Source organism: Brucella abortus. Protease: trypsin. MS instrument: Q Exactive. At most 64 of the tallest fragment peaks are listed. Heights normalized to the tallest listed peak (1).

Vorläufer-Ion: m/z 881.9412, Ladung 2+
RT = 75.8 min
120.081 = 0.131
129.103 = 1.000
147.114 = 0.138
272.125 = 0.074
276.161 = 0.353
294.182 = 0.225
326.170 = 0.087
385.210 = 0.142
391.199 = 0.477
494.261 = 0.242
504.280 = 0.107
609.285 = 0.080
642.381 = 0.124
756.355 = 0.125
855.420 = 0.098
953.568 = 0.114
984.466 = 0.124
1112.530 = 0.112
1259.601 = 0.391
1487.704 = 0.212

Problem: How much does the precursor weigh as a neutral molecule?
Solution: 1761.868 Da, found by subtracting 1.00728 from the m/z and multiplying the difference by 2.

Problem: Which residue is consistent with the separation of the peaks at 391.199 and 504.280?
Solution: They sit 113.081 apart, and that matches leucine or isoleucine (L/I) (residue mass 113.084).

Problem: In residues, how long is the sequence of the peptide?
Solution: Residues: 14.

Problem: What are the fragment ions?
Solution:
147.114: y1 +K
294.182: y2 +F
494.261: y4 +AE
609.285: y5 +D
756.355: y6 +F
855.420: y7 +V
984.466: y8 +E
1112.530: y9 +Q
1259.601: y10 +F
1487.704: y12 +DI
391.199: b3 +FKD
504.280: b4 +I
129.103: y1-H2O
120.081: Imm-F

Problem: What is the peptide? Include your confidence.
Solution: FKDIFQEVFDAEFK
Confidence in the match: 99%

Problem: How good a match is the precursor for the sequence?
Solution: theoretical_mz=881.9380; error=+3.7 ppm.

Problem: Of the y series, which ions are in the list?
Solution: y1, y2, y4, y5, y6, y7, y8, y9, y10 and y12.

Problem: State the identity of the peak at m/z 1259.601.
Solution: What appears at m/z 1259.601 is y10, namely the last 10 residues (FQEVFDAEFK), charge 1+.

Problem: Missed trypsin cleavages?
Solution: The missed-cleavage count is 1, with no cut after K2.